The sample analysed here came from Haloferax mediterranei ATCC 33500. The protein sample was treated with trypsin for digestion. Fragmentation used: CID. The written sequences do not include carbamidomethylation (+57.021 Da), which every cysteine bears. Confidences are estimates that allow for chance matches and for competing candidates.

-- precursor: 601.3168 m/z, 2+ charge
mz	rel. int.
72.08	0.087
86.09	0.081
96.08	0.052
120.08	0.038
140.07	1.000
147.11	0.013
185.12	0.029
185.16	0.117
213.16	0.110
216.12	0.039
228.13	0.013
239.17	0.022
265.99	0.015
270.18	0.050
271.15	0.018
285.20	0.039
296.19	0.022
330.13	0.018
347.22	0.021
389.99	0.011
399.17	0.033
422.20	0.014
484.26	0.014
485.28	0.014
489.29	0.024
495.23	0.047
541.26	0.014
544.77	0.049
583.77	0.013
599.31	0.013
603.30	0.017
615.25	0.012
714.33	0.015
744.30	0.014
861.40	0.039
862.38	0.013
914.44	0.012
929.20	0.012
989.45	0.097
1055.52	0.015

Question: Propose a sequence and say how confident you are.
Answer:
  LVGAFDDHTVK (0.90)

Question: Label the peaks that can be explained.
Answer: immonium V (72.08), immonium L/I (86.09), immonium F (120.08), y1 (147.11), a2 (185.16), b2 (213.16), int. VGA (228.13), b3 (270.18), y7-H2O²⁺ (422.20), y9²⁺ (495.23), y10²⁺ (544.77), y5 (599.31), b6 (603.30), y6 (714.33), y7 (861.40), y8-H2O (914.44), y9 (989.45), b10 (1055.52)